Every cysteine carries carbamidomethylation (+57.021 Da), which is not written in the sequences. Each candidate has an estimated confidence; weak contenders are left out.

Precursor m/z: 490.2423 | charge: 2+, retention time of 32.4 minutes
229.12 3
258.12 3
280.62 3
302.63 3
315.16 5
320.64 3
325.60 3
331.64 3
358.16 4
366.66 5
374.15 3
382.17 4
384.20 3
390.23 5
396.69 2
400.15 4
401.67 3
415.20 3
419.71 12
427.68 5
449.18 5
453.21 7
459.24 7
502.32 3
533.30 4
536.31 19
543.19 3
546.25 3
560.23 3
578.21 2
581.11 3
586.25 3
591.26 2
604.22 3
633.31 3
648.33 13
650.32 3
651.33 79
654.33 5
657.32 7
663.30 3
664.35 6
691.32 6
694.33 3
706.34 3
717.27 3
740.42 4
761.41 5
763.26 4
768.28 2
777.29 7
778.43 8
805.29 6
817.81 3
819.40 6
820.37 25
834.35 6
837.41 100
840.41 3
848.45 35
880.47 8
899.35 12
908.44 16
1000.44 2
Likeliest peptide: AAWDFLEK
Probability correct: 99%
Other possibilities: none found
PTMs: none; Elemental formula: C47H66N10O13; Calculated mass: 978.4811 Da; Error: -11.3 ppm; Matched intensity: 49%; Cleavages seen: 5 of 7; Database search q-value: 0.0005; Protein match: NAD-dependent epimerase/dehydratase domain-containing protein (PDIGIT_LOCUS13538, A0A9W4USK6); Species: Periconia digitata; Observed mass: 978.470 Da; Order taken from the database: L6-K8
Fragment annotation: 258.12 int. AW | 449.18 int. WDF | 536.31 y4 | 591.26 b5 | 633.31 y5-H2O | 651.33 y5 | 819.40 y6-H2O | 820.37 y6-NH3 | 837.41 y6 | 908.44 y7

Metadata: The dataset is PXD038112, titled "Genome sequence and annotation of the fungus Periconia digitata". The sample is from Periconia digitata. Sample details: strain: Y3 (CNCM I-4278); material: mycelium. Cleaved with trypsin. Instrument | timsTOF Pro.